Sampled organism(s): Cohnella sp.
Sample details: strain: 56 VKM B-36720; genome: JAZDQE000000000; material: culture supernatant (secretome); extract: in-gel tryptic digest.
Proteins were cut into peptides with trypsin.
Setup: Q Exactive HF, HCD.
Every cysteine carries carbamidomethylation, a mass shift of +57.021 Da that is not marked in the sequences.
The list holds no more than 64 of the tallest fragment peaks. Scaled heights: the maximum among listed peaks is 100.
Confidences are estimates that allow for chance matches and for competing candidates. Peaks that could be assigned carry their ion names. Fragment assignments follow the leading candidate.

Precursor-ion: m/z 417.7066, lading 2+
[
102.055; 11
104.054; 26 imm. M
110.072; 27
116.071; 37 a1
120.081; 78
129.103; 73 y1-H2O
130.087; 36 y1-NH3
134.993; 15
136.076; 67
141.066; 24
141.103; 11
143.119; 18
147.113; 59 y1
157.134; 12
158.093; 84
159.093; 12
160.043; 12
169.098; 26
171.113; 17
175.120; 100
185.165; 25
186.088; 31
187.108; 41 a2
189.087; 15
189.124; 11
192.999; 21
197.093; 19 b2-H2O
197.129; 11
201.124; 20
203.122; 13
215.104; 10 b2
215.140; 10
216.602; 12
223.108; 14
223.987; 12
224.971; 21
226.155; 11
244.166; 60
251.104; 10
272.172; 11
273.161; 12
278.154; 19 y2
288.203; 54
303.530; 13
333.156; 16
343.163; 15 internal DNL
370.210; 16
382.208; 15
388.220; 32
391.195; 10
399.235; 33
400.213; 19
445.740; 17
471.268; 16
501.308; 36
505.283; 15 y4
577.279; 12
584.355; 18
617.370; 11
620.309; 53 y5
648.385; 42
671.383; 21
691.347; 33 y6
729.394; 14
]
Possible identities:
#1 [Acetyl]-TADNLMK (highly likely, 85%)
#2 another sequence or form (less likely, 15%)
Formula: C34H59N9O13S
Matched intensity: 26%
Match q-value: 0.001
Precursor neutral mass: 833.399 Da